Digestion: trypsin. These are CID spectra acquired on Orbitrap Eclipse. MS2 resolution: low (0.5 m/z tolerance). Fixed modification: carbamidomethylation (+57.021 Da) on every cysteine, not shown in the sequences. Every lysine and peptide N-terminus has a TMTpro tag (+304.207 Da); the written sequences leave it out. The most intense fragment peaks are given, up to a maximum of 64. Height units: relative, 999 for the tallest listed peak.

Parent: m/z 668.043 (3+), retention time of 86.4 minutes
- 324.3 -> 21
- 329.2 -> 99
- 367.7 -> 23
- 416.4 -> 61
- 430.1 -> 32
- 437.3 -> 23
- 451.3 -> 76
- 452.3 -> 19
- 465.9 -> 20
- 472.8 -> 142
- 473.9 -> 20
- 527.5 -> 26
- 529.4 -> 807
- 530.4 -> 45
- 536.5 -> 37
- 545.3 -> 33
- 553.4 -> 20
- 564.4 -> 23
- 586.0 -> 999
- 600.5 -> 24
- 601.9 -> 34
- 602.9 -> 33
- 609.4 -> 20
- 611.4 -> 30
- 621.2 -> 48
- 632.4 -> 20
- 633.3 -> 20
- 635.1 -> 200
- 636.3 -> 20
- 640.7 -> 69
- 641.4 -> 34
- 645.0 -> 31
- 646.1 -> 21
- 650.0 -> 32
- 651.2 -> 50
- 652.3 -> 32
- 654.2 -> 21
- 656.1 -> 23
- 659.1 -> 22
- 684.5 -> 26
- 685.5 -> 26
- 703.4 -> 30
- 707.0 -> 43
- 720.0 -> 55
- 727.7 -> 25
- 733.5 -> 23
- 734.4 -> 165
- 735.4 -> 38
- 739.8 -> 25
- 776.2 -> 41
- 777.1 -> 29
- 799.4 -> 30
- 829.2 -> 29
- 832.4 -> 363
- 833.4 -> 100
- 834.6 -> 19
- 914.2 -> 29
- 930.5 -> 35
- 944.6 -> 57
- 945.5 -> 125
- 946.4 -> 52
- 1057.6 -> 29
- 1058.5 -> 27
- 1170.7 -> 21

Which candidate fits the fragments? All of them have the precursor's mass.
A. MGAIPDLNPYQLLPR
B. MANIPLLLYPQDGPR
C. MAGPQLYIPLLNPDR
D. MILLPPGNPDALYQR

B. Ion types: b and y; matched: 2 for A, 14 for B, 3 for C and 3 for D.

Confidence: 0.99
Peak annotations:
y3: 329.2
b6^2: 472.8
b7^2: 529.4
b8^2: 586.0
y11^2: 635.1
b4: 734.4
b4+i: 735.4
y7: 832.4
y7+i: 833.4
b6: 944.6
y8: 945.5
y8+i: 946.4
b7: 1057.6
b8: 1170.7